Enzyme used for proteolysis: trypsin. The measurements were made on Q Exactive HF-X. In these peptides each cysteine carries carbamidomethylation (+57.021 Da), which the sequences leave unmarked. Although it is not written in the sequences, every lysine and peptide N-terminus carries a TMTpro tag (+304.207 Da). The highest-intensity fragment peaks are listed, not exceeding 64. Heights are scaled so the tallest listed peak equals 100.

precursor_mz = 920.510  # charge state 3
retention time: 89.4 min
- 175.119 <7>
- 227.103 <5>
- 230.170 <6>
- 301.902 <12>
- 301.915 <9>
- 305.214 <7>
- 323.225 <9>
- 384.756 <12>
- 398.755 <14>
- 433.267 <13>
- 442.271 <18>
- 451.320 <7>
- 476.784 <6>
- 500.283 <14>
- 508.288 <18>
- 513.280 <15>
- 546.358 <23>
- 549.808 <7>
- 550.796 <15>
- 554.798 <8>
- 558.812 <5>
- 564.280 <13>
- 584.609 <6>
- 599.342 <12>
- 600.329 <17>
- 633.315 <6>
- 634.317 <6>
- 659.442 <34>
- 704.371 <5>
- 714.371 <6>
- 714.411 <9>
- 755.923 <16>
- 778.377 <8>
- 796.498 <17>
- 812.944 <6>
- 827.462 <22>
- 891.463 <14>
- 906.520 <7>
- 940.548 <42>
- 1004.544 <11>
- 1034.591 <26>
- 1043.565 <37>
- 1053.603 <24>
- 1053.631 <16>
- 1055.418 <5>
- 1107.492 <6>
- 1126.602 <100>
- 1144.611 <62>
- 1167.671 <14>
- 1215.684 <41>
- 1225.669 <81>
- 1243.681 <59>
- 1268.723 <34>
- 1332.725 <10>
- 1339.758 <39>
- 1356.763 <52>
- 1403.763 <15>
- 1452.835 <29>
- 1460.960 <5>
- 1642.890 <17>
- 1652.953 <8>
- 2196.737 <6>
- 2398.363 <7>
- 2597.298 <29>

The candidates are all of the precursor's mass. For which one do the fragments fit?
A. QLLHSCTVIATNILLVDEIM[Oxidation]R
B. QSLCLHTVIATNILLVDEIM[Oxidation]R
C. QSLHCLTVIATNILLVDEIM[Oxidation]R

Candidate A, QLLHSCTVIATNILLVDEIM[Oxidation]R. Tally of matched b and y ions: 18 for A, 15 for B and 14 for C.

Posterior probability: 0.99
Interpreted peaks:
- 175.119: y1
- 305.214: whole tag
- 398.755: b4^2
- 442.271: b5^2
- 500.283: y4-CH4SO
- 513.280: b6-H2O^2
- 546.358: b2
- 564.280: y4
- 659.442: b3
- 714.411: b10^2
- 755.923: b11-H2O^2
- 778.377: y6
- 796.498: b4
- 812.944: b12-H2O^2
- 827.462: y7-CH4SO
- 891.463: y7
- 940.548: y8-CH4SO
- 1004.544: y8
- 1043.565: b6
- 1053.631: y9-CH4SO
- 1126.602: b7-H2O
- 1144.611: b7
- 1167.671: y10-CH4SO
- 1215.684: a8
- 1225.669: b8-H2O
- 1243.681: b8
- 1268.723: y11-CH4SO
- 1332.725: y11
- 1339.758: y12-CH4SO
- 1356.763: b9
- 1403.763: y12
- 1452.835: y13-CH4SO
- 1642.890: b12
- 1652.953: y15-CH4SO